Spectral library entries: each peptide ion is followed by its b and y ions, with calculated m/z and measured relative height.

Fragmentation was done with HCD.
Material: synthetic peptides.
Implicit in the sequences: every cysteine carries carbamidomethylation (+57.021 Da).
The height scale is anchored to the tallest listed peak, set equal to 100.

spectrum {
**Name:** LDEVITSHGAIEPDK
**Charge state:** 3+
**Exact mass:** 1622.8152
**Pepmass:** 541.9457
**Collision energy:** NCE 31
mass;norm. int.;annotation
147.113;56.0;y1
229.118;100.0;b2
262.140;43.2;y2
358.161;26.6;b3
359.193;47.9;y3
433.722;9.9;y8++
457.229;14.5;b4
477.238;16.1;y9++
488.235;9.9;y4
527.762;18.2;y10++
570.313;4.2;b5
584.304;27.6;y11++
601.319;3.2;y5
633.322;0.9;b12++
633.838;12.3;y12++
672.356;1.3;y6
698.359;8.0;y13++
729.378;21.0;y7
755.873;17.3;y14++
866.437;16.7;y8
953.469;9.1;y9
1023.511;4.0;b10
1054.516;22.2;y10
1167.600;8.1;y11
1266.669;0.3;y12
}

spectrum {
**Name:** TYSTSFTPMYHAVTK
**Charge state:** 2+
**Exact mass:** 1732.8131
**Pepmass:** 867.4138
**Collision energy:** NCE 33
mass;norm. int.;annotation
147.113;17.3;y1
248.160;17.4;y2
265.118;47.5;b2
347.229;9.1;y3
352.150;12.3;b3
418.266;13.8;y4
473.744;8.7;y8++
524.268;4.6;y9++
555.325;27.9;y5
718.388;15.0;y6
849.429;6.0;y7
946.482;100.0;y8
1047.529;43.3;y9
1194.598;22.0;y10
1281.630;25.5;y11
1382.677;13.9;y12
1387.599;3.0;b12
1469.709;27.6;y13
}

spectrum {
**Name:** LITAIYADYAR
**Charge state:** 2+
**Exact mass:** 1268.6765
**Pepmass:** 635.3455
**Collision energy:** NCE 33
mass;norm. int.;annotation
175.119;13.7;y1
227.175;25.1;b2
246.156;2.4;y2
328.223;11.4;b3
379.677;1.0;y6++
399.260;11.0;b4
409.219;29.7;y3
512.344;1.0;b5
524.246;8.6;y4
595.283;24.4;y5
758.347;75.5;y6
871.431;40.0;y7
942.468;33.1;y8
1043.516;100.0;y9
1156.600;3.6;y10
}

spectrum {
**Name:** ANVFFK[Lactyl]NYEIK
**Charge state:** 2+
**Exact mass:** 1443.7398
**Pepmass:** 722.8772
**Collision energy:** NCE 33
mass;norm. int.;annotation
147.113;12.4;y1
186.087;100.0;b2
260.197;9.9;y2
285.156;28.6;b3
389.239;3.8;y3
432.224;2.0;b4
433.735;0.9;y6++
507.269;3.6;y7++
552.303;12.6;y4
579.293;2.2;b5
580.803;2.1;y8++
666.346;21.4;y5
866.462;25.9;y6
1013.530;41.2;y7
1160.599;37.8;y8
1259.667;7.3;y9
}

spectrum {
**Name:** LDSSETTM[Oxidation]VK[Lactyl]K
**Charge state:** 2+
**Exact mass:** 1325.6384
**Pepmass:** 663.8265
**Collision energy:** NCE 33
mass;norm. int.;annotation
147.113;35.5;y1
229.118;100.0;b2
316.150;19.1;b3
347.229;66.1;y2
347.694;1.8;y5++
398.218;1.1;y6++
403.182;2.9;b4
446.297;32.3;y3
506.255;2.0;y8++
532.225;2.0;b5
593.333;24.1;y4
694.380;47.0;y5
795.428;82.5;y6
881.356;1.7;b8
924.471;45.9;y7
1011.503;36.5;y8
1098.535;69.5;y9
1213.562;43.6;y10
}

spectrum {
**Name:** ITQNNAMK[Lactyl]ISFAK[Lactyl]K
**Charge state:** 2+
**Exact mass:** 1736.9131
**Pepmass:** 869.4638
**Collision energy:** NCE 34
mass;norm. int.;annotation
147.113;44.5;y1
215.139;21.5;b2
343.198;6.2;b3
347.229;70.7;y2
418.266;47.5;y3
457.241;10.9;b4
565.334;33.0;y4
652.366;100.0;y5
765.451;69.8;y6
965.567;52.1;y7
1096.607;59.6;y8
1167.644;23.4;y9
1281.687;15.7;y10
1395.730;14.6;y11
}

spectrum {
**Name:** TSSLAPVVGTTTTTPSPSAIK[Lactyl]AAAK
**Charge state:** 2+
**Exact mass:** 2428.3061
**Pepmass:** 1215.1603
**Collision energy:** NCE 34
mass;norm. int.;annotation
147.113;6.8;y1
276.119;12.0;b3
289.187;11.9;y3
360.224;8.5;y4
460.240;9.3;b5
557.293;8.9;b6
560.340;23.5;y5
673.424;10.7;y6
928.546;24.0;y9
1112.631;100.0;y11
1213.679;28.2;y12
1314.726;15.0;y13
1415.774;13.8;y14
1516.822;12.7;y15
1674.891;35.4;y17
1970.080;12.4;y20
}

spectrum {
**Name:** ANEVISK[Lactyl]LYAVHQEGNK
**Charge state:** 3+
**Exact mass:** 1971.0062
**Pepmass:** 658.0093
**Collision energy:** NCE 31
mass;norm. int.;annotation
147.113;12.1;y1
186.087;100.0;b2
261.156;5.6;y2
315.130;96.9;b3
318.177;16.6;y3
356.672;5.2;y6++
406.206;2.9;y7++
414.198;19.6;b4
441.725;7.6;y8++
447.220;11.4;y4
523.257;10.0;y9++
527.282;3.8;b5
575.278;17.8;y5
579.799;15.2;y10++
581.311;0.5;b10++
614.314;1.1;b6
679.857;19.0;y11++
699.375;0.7;b12++
712.337;54.4;y6
723.373;69.4;y12++
779.915;55.1;y13++
811.406;25.4;y7
814.430;0.3;b7
829.449;19.6;y14++
856.436;0.4;b15++
882.443;38.5;y8
893.970;9.5;y15++
950.992;0.3;y16++
1045.506;59.4;y9
1158.590;34.8;y10
1161.615;0.1;b10
1358.706;2.9;y11
1445.738;8.8;y12
1558.822;1.1;y13
}

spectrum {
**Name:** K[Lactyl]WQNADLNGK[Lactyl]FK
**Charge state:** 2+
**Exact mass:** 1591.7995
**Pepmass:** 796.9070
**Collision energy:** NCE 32
mass;norm. int.;annotation
147.113;40.7;y1
294.181;32.7;y2
387.203;100.0;b2
494.297;13.5;y3
515.261;22.9;b3
551.319;26.1;y4
629.304;27.3;b4
650.320;1.8;b10++
665.362;23.1;y5
700.341;13.7;b5
778.446;29.2;y6
893.473;45.2;y7
928.452;9.6;b7
964.510;54.6;y8
1042.495;1.4;b8
1078.553;74.2;y9
1206.611;65.5;y10
1299.633;3.1;b10
1392.691;12.7;y11
1446.701;5.5;b11
}

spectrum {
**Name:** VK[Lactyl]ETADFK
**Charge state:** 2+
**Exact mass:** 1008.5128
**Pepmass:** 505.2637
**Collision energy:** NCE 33
mass;norm. int.;annotation
147.113;30.6;y1
294.181;100.0;y2
300.192;46.2;b2
409.208;14.8;y3
429.234;14.6;b3
432.211;1.7;b7++
455.729;14.2;y7++
480.245;13.0;y4
530.282;2.3;b4
581.293;37.6;y5
601.319;1.1;b5
710.336;92.2;y6
716.346;3.6;b6
910.452;65.4;y7
}

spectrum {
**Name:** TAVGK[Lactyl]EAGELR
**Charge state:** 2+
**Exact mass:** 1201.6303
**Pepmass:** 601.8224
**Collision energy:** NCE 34
mass;norm. int.;annotation
173.092;1.7;b2
175.119;9.1;y1
272.160;4.5;b3
329.182;2.0;b4
393.703;2.0;b8++
417.246;3.8;y3
474.267;100.0;y4
545.304;5.5;y5
658.341;6.7;b6
729.378;5.7;b7
786.399;13.6;b8
}